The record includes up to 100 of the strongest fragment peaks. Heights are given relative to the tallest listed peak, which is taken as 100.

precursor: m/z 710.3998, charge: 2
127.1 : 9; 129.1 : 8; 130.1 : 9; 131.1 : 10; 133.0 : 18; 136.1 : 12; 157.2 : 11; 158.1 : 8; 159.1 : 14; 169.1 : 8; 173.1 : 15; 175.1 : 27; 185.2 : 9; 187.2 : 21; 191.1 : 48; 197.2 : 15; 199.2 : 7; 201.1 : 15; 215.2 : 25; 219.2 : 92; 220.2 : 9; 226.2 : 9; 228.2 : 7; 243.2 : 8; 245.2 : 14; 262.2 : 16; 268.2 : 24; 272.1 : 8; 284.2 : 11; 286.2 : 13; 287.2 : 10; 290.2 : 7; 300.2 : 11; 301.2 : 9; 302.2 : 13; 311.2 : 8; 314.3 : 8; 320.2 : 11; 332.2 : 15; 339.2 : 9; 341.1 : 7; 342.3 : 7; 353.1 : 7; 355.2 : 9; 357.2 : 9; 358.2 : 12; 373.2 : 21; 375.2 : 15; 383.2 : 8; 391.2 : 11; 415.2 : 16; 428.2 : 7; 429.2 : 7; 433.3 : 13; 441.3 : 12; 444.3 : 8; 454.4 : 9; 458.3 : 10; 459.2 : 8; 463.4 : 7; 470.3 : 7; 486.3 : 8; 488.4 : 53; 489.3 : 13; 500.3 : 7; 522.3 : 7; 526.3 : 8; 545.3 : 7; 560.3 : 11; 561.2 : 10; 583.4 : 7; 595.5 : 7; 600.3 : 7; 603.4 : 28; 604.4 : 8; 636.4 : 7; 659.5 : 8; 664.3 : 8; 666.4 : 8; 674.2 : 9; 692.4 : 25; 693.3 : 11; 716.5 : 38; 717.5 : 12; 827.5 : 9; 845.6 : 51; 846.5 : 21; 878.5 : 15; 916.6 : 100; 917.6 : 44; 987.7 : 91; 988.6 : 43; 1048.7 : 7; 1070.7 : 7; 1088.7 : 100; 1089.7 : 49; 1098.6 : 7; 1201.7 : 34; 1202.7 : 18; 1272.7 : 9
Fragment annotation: {"157.2": "y1-H2O", "175.1": "y1", "191.1": "a2", "201.1": "b2-H2O", "219.2": "b2", "245.2": "y2-NH3", "262.2": "y2", "314.3": "b3-H2O", "332.2": "b3", "357.2": "y3-H2O", "358.2": "y3-NH3", "375.2": "y3", "433.3": "b4", "470.3": "y4-H2O", "486.3": "b5-H2O", "488.4": "y4", "489.3": "y4 13C", "603.4": "y5", "604.4": "y5 13C", "716.5": "y6", "717.5": "y6 13C", "827.5": "y7-H2O", "845.6": "y7", "846.5": "y7 13C", "916.6": "y8", "917.6": "y8 13C", "987.7": "y9", "988.6": "y9 13C", "1070.7": "y10-H2O", "1088.7": "y10", "1089.7": "y10 13C", "1201.7": "y11", "1202.7": "y11 13C", "1272.7": "y12"}
Best hit: FALTAAEIDLLSR (very high)
PTMs: none
Molecular formula: C64H106N16O20
Calculated mass: 1418.7769 Da
Precursor mass error: +5.7 ppm
Explained intensity: 60%
Bonds covered: 12 of 12
Source protein: EF-hand domain-containing protein (Tb11.02.4320, Q385C3)
Precursor neutral mass: 1418.785 Da
Order taken from the database: none

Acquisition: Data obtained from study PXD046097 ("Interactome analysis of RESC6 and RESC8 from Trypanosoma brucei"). organism=Trypanosoma brucei. Recorded for this sample: strain: procyclic form 29-13; material: mitochondrial extract; extract: streptavidin pulldown of biotinylated proteins; genotype: RESC6-TurboID, RESC14 RNAi. enzyme=trypsin. The fragmentation method was HCD, and the measurements were made on Orbitrap Fusion Lumos. The fragment scans are low resolution (about ±0.5 m/z).